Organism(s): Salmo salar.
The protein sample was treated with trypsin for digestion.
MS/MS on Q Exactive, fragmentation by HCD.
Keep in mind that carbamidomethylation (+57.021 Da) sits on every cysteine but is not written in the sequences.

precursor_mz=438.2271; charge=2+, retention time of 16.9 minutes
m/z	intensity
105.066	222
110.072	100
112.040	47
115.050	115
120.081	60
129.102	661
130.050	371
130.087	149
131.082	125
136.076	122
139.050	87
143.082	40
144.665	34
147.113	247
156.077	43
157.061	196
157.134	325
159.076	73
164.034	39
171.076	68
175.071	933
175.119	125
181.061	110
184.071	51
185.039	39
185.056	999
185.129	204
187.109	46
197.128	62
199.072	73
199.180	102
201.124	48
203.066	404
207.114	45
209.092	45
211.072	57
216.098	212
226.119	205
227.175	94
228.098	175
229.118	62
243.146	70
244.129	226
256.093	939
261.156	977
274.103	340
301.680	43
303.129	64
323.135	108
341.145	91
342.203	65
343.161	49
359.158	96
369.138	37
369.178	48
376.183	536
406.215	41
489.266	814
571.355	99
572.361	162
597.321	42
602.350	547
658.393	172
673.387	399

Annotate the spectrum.
y(1) 147.113
y(2) 261.156
y(3) 376.183
y(4) 489.266
y(5) 602.350
y(5)++ 301.680
y(6) 673.387
b(2) 203.066
b(3) 274.103
y(1)-H2O 129.102
y(1)-NH3 130.087
y(2)-H2O 243.146
y(2)-NH3 244.129
y(3)-NH3 359.158
b(2)-H2O 185.056
b(3)-H2O 256.093
b(4)-H2O 369.178
a(2) 175.071
SA-CO internal 131.082
AL-CO internal 157.134
SA internal 159.076
AL internal 185.129
LL-CO internal 199.180
LD-CO internal 201.124
LL internal 227.175
LD internal 229.118
LLD internal 342.203
LDN internal 343.161

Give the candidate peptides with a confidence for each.
DSALLDNK [confident, 99%]

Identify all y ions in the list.
y1, y2, y3, y4, y5 and y6.

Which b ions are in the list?
b2 and b3.

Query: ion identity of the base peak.
m/z: 185.056 | Ion: b(2)-H2O | Description: the first 2 residues (DS), charge 1+ after loss of water